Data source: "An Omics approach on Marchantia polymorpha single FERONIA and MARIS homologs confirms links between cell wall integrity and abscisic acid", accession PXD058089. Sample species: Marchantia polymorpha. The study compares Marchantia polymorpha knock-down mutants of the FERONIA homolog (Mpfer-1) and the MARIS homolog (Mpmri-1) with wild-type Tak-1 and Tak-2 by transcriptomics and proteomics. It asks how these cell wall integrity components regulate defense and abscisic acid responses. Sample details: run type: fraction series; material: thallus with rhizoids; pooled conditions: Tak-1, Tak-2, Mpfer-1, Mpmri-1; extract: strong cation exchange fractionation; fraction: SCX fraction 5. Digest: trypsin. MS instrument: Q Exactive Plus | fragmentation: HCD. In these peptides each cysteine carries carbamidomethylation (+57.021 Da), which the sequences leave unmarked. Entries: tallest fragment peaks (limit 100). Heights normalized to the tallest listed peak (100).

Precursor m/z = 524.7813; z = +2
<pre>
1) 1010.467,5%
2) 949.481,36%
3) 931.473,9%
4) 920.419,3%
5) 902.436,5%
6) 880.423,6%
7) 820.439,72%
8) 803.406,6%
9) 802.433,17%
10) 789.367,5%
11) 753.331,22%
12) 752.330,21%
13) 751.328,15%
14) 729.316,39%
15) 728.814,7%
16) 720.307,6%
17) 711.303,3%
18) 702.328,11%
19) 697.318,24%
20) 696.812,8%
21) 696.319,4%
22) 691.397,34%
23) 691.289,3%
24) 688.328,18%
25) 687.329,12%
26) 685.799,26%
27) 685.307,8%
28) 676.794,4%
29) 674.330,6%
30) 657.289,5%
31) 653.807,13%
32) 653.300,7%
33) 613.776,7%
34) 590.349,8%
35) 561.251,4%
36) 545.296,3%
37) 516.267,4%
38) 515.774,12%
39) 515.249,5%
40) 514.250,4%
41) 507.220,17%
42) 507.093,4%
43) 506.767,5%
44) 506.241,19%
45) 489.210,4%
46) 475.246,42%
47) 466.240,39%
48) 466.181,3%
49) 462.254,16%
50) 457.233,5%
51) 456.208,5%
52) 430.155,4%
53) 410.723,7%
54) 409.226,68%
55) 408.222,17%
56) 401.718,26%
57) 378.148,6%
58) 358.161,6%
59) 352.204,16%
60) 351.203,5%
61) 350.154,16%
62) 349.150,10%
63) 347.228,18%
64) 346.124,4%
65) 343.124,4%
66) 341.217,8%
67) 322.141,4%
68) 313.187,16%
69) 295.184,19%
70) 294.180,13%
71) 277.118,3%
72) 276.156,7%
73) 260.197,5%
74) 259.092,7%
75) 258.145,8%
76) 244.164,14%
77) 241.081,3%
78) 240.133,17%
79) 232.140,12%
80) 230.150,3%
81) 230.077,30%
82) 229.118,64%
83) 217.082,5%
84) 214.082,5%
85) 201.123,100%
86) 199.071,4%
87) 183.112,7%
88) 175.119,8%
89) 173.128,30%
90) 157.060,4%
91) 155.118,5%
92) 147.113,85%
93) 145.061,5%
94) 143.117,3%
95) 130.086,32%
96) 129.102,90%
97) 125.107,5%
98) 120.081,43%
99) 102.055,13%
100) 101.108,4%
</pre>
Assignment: VEETKDSLK
Match probability: 0.99
Alternative assignments: none in contention
Modified residues: none; Precursor mass error: +3.1 ppm; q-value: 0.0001; Protein match: Uncharacterized protein (AXG93_638s1160, A0A176W525); Species: Marchantia polymorpha; Observed mass: 1047.548 Da; Residues the ladder does not order: none
Annotated peaks: a2 201.123 | y1-H2O 129.102 | y1 147.113 | y7 820.439 | b2 229.118 | y8++ 475.246 | y8-H2O++ 466.240 | y8 949.481 | y6 691.397 | y1-NH3 130.086 | y7-H2O++ 401.718 | y3 347.228 | y7-H2O 802.433 | y4 462.254 | imm. E 102.055 | parent-H2O++ 515.774 | b6 702.328 | y8-H2O 931.473 | y5 590.349 | b6-NH3 685.307 | y7++ 410.723 | int EE 259.092 | b3 358.161 | a6 674.330 | y7-NH3 803.406 | b7 789.367 | y2 260.197 | b8 902.436 | imm. K 101.108 | parent-NH3++ 516.267 | int TK 230.150 | int EE-H2O 241.081